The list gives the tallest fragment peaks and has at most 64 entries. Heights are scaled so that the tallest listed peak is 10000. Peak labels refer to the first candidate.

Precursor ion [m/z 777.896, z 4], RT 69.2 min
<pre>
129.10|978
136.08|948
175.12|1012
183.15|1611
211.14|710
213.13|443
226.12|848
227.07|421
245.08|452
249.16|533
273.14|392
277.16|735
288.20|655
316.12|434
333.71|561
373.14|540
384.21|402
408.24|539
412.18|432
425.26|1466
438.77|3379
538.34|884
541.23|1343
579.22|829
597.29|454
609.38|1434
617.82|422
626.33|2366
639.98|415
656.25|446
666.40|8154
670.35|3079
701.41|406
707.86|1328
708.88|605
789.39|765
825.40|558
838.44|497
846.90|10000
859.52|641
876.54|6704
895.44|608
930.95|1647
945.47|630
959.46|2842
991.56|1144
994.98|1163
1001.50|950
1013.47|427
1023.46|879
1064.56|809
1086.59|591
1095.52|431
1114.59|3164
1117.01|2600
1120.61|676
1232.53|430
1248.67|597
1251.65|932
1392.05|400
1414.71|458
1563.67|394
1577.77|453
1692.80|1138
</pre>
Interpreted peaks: 129.10 a1; 136.08 imm. Y; 175.12 y1; 183.15 int PL-CO; 211.14 int PL; 213.13 y3++; 226.12 int PAG; 227.07 int ED-H2O; 245.08 int ED; 249.16 int YL-CO; 277.16 int YL; 288.20 y2; 316.12 int AED; 333.71 y6++; 373.14 int GAED; 384.21 b6++; 408.24 y3-NH3; 425.26 y3; 438.77 y8++; 538.34 y4; 541.23 int PAGAED; 579.22 int HYYD; 597.29 b14+++; 609.38 y5; 617.82 b10-NH3++; 626.33 b10++; 639.98 b16+++; 666.40 y6; 670.35 b5; 707.86 b11++; 708.88 y14++; 789.39 b12++; 838.44 b7; 846.90 b13++; 859.52 y8-NH3; 876.54 y8; 895.44 b14++; 930.95 b15++; 959.46 b16++; 991.56 y9; 994.98 b17++; 1001.50 b8; 1086.59 a9; 1114.59 b9; 1117.01 b19++; 1120.61 y10; 1248.67 y12; 1251.65 b10; 1414.71 b11; 1577.77 b12; 1692.80 b13
Likeliest peptide: (carb)-ILREDPAYLHYYDPAGAEDPLGAIHLR 99%
Modifications: carbamylation on the N-terminus; Molecular formula: C141H210N38O42; Theoretical neutral mass: 3107.5465 Da; Explained intensity: 92%; Bond coverage: 21 of 26; Protein match: Pleckstrin (PLEK, P08567); Taxon: Homo sapiens; Neutral mass: 3107.555 Da; Order not fixed by the main ion series: I1-D5, P20-L21

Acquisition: The sample was prepared from Homo sapiens. The sample: clinical group: histologically normal; time: adult; material: natural killer cells; extract: basic reversed-phase peptide fractionation; method: basic reversed-phase fractionation, LTQ Orbitrap Elite; fraction: 01. The peptide ions were fragmented by HCD.